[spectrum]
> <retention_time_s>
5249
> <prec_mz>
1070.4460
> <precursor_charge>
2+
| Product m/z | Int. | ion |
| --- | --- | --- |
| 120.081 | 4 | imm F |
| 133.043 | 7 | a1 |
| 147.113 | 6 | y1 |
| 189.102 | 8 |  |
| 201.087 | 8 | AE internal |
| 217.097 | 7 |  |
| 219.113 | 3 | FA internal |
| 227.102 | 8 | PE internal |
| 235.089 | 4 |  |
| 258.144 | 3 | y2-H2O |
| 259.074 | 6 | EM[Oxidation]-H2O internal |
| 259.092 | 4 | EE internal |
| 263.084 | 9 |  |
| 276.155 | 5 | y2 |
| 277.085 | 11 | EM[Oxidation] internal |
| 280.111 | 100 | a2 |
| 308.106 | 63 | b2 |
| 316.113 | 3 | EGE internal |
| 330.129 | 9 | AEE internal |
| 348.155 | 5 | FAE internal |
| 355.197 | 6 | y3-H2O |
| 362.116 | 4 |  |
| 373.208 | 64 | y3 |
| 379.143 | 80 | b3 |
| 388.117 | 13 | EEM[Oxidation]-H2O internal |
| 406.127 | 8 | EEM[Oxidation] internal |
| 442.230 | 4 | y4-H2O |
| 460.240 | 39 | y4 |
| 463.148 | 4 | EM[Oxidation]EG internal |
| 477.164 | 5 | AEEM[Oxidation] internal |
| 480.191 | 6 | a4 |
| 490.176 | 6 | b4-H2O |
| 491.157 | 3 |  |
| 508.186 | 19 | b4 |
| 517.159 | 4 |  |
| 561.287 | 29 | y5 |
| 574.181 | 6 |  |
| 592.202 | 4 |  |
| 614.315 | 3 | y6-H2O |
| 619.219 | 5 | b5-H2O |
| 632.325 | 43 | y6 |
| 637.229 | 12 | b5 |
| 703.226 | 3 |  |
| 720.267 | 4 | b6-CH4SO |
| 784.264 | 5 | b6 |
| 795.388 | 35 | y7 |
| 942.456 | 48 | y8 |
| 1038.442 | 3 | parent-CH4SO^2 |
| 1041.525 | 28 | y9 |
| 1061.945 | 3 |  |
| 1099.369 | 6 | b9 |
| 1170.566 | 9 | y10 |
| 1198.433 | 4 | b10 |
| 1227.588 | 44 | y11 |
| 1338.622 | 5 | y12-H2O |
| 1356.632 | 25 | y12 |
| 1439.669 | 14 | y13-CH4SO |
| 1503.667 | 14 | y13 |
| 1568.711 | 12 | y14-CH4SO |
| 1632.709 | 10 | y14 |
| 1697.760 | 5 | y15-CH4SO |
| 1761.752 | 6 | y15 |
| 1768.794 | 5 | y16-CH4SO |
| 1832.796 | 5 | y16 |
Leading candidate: C[Carbamidomethyl]FAEEM[Oxidation]EGEVFYATSPEK - 0.99
Elemental formula: C93H134N20O34S2
Intensity explained: 94%
Bond coverage: 16 of 17
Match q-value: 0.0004
From protein: Aggrecan core protein (ACAN, P16112)
Location: 246-263
Species: Homo sapiens
Precursor neutral mass: 2138.877 Da
Residues whose order the peaks leave open: C1-F2

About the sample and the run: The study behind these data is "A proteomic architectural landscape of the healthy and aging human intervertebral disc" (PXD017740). Taxonomy: Homo sapiens. The sample: material: intervertebral disc; extract: 4M guanidine hydrochloride extract, tryptic peptides; fraction: high pH reversed-phase fraction 2. The protein sample was treated with trypsin for digestion. The instrument in this experiment was Orbitrap Fusion Lumos; ions were fragmented by HCD.